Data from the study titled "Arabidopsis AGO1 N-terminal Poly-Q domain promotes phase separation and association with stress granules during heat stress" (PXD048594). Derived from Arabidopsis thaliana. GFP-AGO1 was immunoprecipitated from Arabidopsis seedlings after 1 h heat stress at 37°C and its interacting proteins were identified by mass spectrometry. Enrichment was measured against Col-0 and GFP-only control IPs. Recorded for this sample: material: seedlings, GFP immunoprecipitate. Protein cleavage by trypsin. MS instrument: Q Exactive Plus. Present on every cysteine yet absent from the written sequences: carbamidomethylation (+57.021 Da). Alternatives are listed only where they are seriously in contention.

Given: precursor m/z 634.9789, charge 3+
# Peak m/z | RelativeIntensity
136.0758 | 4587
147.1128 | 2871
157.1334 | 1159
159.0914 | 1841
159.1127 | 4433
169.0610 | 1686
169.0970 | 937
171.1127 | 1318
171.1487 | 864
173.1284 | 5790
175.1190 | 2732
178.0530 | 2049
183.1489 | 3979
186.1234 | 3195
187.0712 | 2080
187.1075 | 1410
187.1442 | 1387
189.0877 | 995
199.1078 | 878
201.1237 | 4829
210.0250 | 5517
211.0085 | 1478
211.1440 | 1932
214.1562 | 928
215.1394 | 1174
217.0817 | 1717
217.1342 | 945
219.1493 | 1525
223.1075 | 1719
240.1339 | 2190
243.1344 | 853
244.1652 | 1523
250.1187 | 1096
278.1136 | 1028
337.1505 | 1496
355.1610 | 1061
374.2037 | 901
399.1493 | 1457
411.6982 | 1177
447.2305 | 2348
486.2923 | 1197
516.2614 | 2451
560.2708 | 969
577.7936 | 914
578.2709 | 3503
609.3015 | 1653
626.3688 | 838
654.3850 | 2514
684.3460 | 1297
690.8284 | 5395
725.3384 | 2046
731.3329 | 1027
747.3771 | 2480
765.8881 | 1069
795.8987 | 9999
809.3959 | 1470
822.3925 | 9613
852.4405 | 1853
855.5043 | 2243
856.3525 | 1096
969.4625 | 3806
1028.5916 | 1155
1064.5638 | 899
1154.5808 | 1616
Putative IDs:
* EGVSYNVGKFPFMANSR, 0.99
PTMs: none
Precursor mass error: +2.9 ppm
Explained intensity: 30%
Bonds covered: 11 of 16
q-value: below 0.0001
Labelled peaks: 136.0758 = imm. Y, 169.0610 = b2-H2O, 175.1190 = y1, 187.0712 = b2, 355.1610 = b4-H2O, 411.6982 = y7++, 447.2305 = y4, 577.7936 = y10++, 578.2709 = y5, 684.3460 = y12++, 725.3384 = y6, 731.3329 = b7-H2O, 765.8881 = y13++, 809.3959 = y14++, 822.3925 = y7, 969.4625 = y8, 1154.5808 = y10